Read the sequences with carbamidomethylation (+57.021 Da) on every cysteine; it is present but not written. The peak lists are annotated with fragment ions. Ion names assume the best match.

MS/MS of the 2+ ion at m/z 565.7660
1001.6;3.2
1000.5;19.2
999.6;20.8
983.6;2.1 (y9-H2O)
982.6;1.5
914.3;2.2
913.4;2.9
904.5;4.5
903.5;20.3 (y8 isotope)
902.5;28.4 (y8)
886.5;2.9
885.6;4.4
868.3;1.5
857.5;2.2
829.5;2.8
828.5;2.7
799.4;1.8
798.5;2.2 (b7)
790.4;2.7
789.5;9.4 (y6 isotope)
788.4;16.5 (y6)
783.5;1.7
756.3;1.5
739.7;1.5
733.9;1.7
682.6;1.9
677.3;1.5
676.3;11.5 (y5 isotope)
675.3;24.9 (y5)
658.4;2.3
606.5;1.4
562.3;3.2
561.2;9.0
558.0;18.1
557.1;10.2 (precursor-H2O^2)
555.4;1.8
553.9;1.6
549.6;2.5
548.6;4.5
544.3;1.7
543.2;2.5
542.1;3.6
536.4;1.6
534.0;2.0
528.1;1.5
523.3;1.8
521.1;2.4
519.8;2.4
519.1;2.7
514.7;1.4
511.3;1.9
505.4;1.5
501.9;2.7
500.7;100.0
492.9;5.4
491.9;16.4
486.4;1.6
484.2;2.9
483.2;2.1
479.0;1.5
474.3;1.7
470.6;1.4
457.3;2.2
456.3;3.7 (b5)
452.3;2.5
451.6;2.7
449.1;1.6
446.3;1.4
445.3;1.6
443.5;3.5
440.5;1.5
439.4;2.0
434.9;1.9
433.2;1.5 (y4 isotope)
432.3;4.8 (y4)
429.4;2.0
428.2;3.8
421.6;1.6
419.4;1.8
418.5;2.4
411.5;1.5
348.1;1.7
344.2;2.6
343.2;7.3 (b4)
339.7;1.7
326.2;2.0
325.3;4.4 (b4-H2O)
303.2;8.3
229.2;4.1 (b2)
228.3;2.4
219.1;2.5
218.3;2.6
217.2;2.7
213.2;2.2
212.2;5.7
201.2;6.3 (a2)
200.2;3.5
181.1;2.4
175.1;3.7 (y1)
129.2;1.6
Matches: {"EVGGLY(+79.97)VASR": 0.98}
PTMs: phosphorylation on Y6; Precursor error: +0.5 ppm; Bonds covered: 6 of 9; From protein: Arf-GAP with SH3 domain, ANK repeat and PH domain-containing protein 1 (Asap1, Q9QWY8); Residues: 303-312; Precursor neutral mass: 1129.517 Da

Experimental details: The material is from Mus musculus. Experimental condition: material: liver; time: postnatal day 5; extract: anti-Gla immunoprecipitation, on-bead trypsin digest. These spectra were measured on Orbitrap Fusion. Fragment m/z values are accurate only to about 0.5.